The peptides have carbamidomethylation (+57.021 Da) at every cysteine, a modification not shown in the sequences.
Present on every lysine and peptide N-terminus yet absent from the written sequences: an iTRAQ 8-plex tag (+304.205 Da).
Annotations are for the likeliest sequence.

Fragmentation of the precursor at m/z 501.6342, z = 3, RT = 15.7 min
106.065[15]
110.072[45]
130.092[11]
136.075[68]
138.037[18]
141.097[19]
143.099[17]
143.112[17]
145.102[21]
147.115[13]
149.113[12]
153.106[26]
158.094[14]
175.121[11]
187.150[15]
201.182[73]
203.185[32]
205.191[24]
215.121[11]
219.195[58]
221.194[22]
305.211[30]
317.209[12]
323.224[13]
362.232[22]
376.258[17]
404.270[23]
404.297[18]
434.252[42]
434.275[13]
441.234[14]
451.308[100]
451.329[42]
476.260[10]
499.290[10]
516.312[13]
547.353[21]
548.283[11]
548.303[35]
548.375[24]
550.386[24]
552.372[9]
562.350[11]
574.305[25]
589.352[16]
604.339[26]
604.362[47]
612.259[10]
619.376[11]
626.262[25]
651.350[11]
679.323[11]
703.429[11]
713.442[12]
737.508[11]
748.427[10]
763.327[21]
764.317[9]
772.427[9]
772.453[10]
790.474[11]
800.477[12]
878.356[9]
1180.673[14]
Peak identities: 451.308 = y1 +K, 550.386 = y2 +V, 713.442 = y3 +Y, 800.477 = y4 +S, 434.252 = b1 +E, 547.353 = b2 +L, 604.362 = b3 +G, 703.429 = b4 +V, 790.474 = b5 +S, 772.453 = b5-18, 136.075 = Imm-Y, 305.211 = intact tag
Proposed peptides:
- ELGVSYVK (confident)
PTMs: only the fixed ones
Formula: C55[13C]14H115N15[15N]2O19
Monoisotopic mass: 1501.8966 Da
Intensity explained: 28%
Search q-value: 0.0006
Protein match: choline-phosphate cytidylyltransferase (Ahy_B07g087337, A0A444YBQ8)
Organism: Arachis hypogaea
Measured neutral mass: 1501.881 Da

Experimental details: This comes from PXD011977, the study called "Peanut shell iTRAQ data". The analysed material came from Arachis hypogaea. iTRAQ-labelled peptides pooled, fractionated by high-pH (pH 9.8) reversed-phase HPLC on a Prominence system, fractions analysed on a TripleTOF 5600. Sample conditions: run type: fraction series; material: shell; extract: high-pH reversed-phase peptide fraction; itraq channels: mixed treatment conditions. Enzyme: trypsin. Acquired on TripleTOF 5600.